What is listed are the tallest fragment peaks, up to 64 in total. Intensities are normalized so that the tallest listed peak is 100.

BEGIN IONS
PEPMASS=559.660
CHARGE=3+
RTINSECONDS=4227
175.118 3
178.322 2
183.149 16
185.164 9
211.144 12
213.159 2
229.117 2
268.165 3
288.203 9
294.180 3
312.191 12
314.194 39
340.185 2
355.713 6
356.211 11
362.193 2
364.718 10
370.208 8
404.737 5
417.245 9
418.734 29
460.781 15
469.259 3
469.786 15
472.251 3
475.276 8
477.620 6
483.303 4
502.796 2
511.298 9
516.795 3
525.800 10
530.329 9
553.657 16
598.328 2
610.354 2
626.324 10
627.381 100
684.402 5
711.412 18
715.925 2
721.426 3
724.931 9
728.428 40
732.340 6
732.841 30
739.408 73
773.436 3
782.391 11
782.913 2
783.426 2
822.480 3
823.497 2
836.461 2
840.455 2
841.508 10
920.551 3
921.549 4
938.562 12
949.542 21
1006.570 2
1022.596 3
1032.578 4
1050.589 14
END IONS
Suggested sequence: LDSRPGIPLTPIELR (secure)
Modified residues: none; Formula: C75H129N21O22; Intensity explained: 83%; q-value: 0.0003; Precursor neutral mass: 1675.958 Da
Ion assignments: 175.12 is y(1), 183.15 is IP-CO internal, 211.14 is IP internal, 229.12 is b(2), 268.17 is PGI internal, 288.20 is y(2), 294.18 is PLT-H2O internal, 312.19 is PLT internal, 314.19 is y(5)(2+), 340.19 is PIE internal, 355.71 is y(6)-H2O(2+), 364.72 is y(6)(2+), 370.21 is b(7)(2+), 417.25 is y(3), 418.73 is b(8)(2+), 460.78 is y(8)-H2O(2+), 469.79 is y(8)(2+), 472.25 is b(4), 475.28 is b(9)(2+), 516.80 is b(10)-H2O(2+), 525.80 is b(10)(2+), 530.33 is y(4), 553.66 is p-H2O(3+), 598.33 is a(6), 610.35 is y(5)-NH3, 626.32 is b(6), 627.38 is y(5), 711.41 is a(7), 715.93 is y(13)-H2O(2+), 724.93 is y(13)(2+), 728.43 is y(6), 739.41 is b(7), 773.44 is y(14)-H2O(2+), 823.50 is y(7)-H2O, 836.46 is b(8), 841.51 is y(7), 920.55 is y(8)-H2O, 921.55 is a(9), 938.56 is y(8), 949.54 is b(9), 1022.60 is a(10), 1032.58 is b(10)-H2O, 1050.59 is b(10)

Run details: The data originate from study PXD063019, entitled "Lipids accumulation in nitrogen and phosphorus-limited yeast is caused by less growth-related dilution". Species in the dataset: Yarrowia lipolytica and Rhodotorula toruloides. Sample details: strain: IFO0880; material: cells; method: label-free data-dependent acquisition, Orbitrap Fusion Lumos. The digest was prepared with trypsin. These are HCD spectra.